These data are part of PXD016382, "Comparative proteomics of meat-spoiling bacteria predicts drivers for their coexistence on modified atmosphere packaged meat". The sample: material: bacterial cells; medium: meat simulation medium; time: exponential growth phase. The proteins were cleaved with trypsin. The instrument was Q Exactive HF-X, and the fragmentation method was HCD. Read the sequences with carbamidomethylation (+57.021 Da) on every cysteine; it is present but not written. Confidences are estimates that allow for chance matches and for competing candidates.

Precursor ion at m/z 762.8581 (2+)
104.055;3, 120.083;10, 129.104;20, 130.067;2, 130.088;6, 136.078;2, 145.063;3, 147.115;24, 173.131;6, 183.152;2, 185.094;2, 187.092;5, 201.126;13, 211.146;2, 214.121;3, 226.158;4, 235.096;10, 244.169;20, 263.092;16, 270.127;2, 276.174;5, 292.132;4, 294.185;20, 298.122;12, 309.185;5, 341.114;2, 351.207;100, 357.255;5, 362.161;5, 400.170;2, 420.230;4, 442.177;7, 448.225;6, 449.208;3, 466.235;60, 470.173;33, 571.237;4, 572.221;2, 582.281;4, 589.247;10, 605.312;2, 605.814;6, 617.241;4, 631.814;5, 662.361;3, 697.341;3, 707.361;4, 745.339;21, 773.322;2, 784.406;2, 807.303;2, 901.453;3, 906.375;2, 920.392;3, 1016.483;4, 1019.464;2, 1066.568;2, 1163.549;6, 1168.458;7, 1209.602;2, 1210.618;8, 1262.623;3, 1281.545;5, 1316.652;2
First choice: MMVFDHYEDLPK
Confidence: 99%
Mods: none
Mass error: +14.9 ppm
Matched intensity: 31%
Precursor neutral mass: 1523.702 Da
Peak identities:
147.115 y1
244.169 y2
129.104 y1-H2O
263.092 b2
120.083 F immonium
235.096 a2
1168.458 b9
1163.549 y9
130.088 y1-NH3
357.255 y3
631.814 y10²⁺
362.161 b3
1281.545 b10
226.158 y2-H2O
582.281 y9²⁺
1016.483 y8
1262.623 y10
901.453 y7
697.341 y11²⁺
104.055 M immonium
136.078 Y immonium
906.375 b7-H2O